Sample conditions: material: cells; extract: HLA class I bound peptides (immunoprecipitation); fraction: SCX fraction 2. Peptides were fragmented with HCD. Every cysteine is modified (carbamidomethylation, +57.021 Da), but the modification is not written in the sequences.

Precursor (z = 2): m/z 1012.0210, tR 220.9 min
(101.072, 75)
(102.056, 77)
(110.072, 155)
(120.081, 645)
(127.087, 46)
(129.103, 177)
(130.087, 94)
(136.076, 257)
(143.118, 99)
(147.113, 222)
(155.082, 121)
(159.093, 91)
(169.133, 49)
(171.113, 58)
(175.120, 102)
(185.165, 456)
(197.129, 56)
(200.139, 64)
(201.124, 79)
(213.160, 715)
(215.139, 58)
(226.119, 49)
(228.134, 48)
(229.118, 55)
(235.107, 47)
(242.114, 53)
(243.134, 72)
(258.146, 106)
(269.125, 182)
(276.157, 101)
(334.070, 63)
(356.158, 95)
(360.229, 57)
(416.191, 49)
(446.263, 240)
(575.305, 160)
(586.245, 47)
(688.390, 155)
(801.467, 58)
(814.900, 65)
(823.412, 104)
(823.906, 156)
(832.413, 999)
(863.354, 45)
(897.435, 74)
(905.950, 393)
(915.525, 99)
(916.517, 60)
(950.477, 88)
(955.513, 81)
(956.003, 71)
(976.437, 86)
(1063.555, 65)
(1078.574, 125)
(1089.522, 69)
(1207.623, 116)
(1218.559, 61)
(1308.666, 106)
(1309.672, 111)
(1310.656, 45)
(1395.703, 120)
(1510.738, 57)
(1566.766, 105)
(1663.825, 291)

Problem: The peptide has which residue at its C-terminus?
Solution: K (lysine).

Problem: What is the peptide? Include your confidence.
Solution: VLFPGNSTQ[Deamidated]YNILEGLEK
How sure: 98%

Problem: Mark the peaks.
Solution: 832.413 is y15++ | 213.160 is b2 | 120.081 is immonium F | 185.165 is a2 | 905.950 is y16++ | 1663.825 is y15 | 136.076 is immonium Y | 446.263 is y4 | 147.113 is y1 | 269.125 is internal PGN | 129.103 is y1-H2O | 575.305 is y5 | 823.906 is y15-NH3++ | 688.390 is y6 | 1078.574 is y9 | 155.082 is internal PG | 1395.703 is y12 | 1207.623 is y10 | 1309.672 is y11 13C | 1308.666 is y11 | 258.146 is y2-H2O | 1566.766 is y14 | 823.412 is y15-H2O++ | 276.157 is y2 | 915.525 is y8 | 143.118 is internal GL-CO | 356.158 is internal PGNS | 130.087 is y1-NH3 | 102.056 is immonium E | 897.435 is y16-NH3++ | 243.134 is internal LE | 200.139 is internal NI-CO | 215.139 is internal LE-CO | 171.113 is internal GL | 801.467 is y7 | 360.229 is b3 | 416.191 is internal FPGN | 228.134 is internal NI | 586.245 is internal PGNSTQ[Deamidated] | 127.087 is internal PG-CO